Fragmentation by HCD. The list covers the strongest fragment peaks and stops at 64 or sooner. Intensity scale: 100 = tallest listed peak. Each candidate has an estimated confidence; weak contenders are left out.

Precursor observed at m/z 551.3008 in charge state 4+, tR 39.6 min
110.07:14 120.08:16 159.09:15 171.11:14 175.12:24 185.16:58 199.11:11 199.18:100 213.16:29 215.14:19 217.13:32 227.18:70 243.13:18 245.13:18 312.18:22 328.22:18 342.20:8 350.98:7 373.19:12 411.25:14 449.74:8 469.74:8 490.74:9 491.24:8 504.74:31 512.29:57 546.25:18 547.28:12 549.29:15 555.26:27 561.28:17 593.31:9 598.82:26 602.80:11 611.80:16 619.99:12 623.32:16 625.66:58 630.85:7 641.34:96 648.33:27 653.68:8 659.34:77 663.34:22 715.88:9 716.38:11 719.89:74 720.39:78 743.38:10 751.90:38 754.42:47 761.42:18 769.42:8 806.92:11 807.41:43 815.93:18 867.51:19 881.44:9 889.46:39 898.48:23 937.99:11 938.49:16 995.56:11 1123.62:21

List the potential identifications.
1. ILTPFQGQGHGAQLLETVHR 99%

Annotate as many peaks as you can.
110.07 -> imm H, 120.08 -> imm F, 171.11 -> int TP-CO, 175.12 -> y1+, 199.11 -> int TP, 199.18 -> a2+, 215.14 -> int LT, 217.13 -> int PF-CO, 227.18 -> b2+, 243.13 -> int LE, 245.13 -> int PF, 312.18 -> y2+, 328.22 -> b3+, 373.19 -> int PFQ, 411.25 -> y3+, 512.29 -> y4+, 593.31 -> y16+++, 623.32 -> y5-H2O+, 625.66 -> y17+++, 630.85 -> y11++, 641.34 -> y5+, 715.88 -> b14-H2O++, 716.38 -> b14-H2O++ iso1, 743.38 -> y14-NH3++, 751.90 -> y14++, 754.42 -> y6+, 806.92 -> y15-H2O++, 807.41 -> y15-NH3++, 815.93 -> y15++, 867.51 -> y7+, 889.46 -> y16++, 937.99 -> y17++, 938.49 -> y17++ iso1, 995.56 -> y8+, 1123.62 -> y10+

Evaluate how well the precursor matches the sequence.
Error in ppm: +1.6 (calculated m/z 551.2999).

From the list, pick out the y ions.
y1, y2, y3, y4, y5, y6, y7, y8, y10, y11, y14, y15, y16 and y17.

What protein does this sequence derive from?
Histone acetyltransferase type B catalytic subunit (HAT1, O14929), residues 243 to 262.

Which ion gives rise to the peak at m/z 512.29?
The m/z 512.29 peak is y4+, meaning the last 4 residues (TVHR), charge 1+.